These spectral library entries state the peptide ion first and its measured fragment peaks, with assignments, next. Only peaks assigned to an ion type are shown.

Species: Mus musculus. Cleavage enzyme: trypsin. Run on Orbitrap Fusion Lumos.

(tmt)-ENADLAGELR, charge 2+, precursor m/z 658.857
157.109 3 = y1-18
158.093 27 = y1-17
175.119 100 = y1
186.088 7 = internal NA
187.072 10 = internal AD
229.119 4 = internal DL
230.171 68 = tag ion
258.109 9 = internal AGE
271.177 24 = y2-17
288.203 96 = y2
300.156 6 = internal ADL
301.114 5 = internal NAD
331.218 22 = a1
359.213 34 = b1
371.193 9 = internal ADLA
445.261 7 = a2
457.241 11 = y4-17
473.256 23 = b2
474.267 8 = y4
516.298 11 = a3
528.278 3 = y5-17
544.293 12 = b3
545.304 12 = y5
641.309 4 = b4-18
642.293 6 = b4-17
650.343 9 = parent-17^2
744.408 5 = a5
772.404 44 = b5
815.448 5 = a6
843.440 25 = b6
900.461 37 = b7
941.468 6 = y9-17
958.494 23 = y9
1001.510 15 = a8
1029.503 35 = b8
Probability: 99%